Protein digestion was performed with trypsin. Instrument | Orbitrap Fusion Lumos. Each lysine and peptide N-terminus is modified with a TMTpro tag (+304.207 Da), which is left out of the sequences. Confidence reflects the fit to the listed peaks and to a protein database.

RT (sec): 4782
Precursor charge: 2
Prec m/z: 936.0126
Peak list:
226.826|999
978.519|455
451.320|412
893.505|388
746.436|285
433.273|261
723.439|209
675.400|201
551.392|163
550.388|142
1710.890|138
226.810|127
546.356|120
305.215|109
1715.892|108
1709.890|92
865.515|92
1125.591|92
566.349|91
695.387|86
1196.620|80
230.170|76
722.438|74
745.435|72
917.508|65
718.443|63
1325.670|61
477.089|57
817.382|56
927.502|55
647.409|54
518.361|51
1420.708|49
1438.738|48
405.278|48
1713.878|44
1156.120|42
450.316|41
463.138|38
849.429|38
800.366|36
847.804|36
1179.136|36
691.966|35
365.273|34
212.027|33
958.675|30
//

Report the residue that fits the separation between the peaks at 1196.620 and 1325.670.
Subtraction gives 129.050, which matches the residue mass of glutamate (E) (129.043).

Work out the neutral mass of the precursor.
The value is 1870.011 Da, the product of (m/z − 1.00728) and 2.

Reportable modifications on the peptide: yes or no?
Modifications to report: none.

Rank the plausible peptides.
QIEAFPWEDK
Posterior probability: 0.99

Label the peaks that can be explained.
{"978.519": "y5+", "451.320": "y1+", "893.505": "b5+", "746.436": "b4+", "433.273": "b1+", "675.400": "b3+", "546.356": "b2+", "305.215": "intact tag", "865.515": "a5+", "1125.591": "y6+", "566.349": "y2+", "695.387": "y3+", "1196.620": "y7+", "718.443": "a4+", "1325.670": "y8+", "927.502": "prec-NH3++", "647.409": "a3+", "518.361": "a2+", "1420.708": "b9+", "405.278": "a1+"}

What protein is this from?
Iron-containing redox enzyme family protein (Bd2464, Q6MKD5), residues 21 to 30.

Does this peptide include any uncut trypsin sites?
There are none.